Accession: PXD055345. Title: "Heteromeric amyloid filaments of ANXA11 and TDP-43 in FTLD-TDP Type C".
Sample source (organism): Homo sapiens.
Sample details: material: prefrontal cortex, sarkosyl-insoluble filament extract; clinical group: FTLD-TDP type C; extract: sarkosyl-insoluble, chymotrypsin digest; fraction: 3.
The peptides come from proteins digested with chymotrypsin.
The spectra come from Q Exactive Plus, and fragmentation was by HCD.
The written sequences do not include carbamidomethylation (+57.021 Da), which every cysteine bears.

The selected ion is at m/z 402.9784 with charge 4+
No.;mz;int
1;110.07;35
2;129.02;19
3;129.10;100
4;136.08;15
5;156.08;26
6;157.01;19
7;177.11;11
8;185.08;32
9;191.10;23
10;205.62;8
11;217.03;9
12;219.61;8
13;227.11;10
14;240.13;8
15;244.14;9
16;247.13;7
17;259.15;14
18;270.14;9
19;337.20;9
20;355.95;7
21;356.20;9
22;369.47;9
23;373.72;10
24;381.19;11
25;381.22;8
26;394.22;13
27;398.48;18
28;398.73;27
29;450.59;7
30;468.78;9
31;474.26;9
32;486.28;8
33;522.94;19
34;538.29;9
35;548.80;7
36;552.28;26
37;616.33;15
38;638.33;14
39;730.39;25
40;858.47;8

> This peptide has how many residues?
Residues: 15.

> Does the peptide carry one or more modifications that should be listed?
None.

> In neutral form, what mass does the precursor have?
By the relation M = (m/z − 1.00728) × 4, M is 1607.884 Da.

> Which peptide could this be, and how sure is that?
SRHGTVIKGQERAVA
Est. probability: 0.90
Alternatives: SRHGLSVNVVKYIH (prob. 0.05)
Different peptides fit this precursor.

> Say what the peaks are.
110.07 [immonium H] | 191.10 [b3^2+] | 219.61 [b4^2+] | 227.11 [b2-17] | 244.14 [b2] | 270.14 [b5^2+] | 381.22 [y14^4+] | 398.48 [prec-18^4+] | 398.73 [prec-17^4+] | 450.59 [b12^3+] | 468.78 [b9^2+] | 474.26 [b13^3+] | 486.28 [y9^2+] | 638.33 [b6] | 730.39 [y7] | 858.47 [y8]